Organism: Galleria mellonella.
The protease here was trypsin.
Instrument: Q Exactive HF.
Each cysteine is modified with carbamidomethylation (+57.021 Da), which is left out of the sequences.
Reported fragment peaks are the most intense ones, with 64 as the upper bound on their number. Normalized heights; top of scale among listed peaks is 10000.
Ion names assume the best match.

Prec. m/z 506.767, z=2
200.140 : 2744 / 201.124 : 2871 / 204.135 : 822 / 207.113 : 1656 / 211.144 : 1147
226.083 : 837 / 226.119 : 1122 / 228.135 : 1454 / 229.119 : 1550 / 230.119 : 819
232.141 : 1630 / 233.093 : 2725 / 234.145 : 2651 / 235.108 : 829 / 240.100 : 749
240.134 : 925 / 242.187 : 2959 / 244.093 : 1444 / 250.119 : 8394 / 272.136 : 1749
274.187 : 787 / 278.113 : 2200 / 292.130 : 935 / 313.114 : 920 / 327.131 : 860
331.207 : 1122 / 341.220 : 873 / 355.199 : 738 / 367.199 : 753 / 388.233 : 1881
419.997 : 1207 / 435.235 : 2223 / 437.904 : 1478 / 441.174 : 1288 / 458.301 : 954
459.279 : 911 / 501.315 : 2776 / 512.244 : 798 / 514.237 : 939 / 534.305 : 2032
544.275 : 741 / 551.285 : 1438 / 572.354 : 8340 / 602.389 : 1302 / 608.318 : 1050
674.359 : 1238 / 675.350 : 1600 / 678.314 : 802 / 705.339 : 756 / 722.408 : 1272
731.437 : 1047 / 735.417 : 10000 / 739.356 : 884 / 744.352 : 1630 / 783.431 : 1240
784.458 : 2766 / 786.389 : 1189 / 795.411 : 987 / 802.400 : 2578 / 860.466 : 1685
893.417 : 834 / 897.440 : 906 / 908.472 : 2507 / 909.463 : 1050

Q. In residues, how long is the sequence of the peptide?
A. 8 residues.

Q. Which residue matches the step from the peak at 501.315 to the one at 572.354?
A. The gap is 71.039, which matches alanine (A), residue mass 71.037.

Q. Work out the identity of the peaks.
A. 388.233: y3, 501.315: y4, 572.354: y5, 735.417: y6, 278.113: b2, 441.174: b3, 272.136: y2-17, 250.119: a2

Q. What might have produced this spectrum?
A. NYYAIVNR
Chance of being right: 0.95
Not ruled out: -

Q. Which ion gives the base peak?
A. At m/z 735.417: y6, corresponding to the last 6 residues (YAIVNR), charge 1+.

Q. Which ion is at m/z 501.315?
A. That's y4 at m/z 501.315, in other words the last 4 residues (IVNR), charge 1+.

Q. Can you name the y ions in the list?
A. y3, y4, y5 and y6.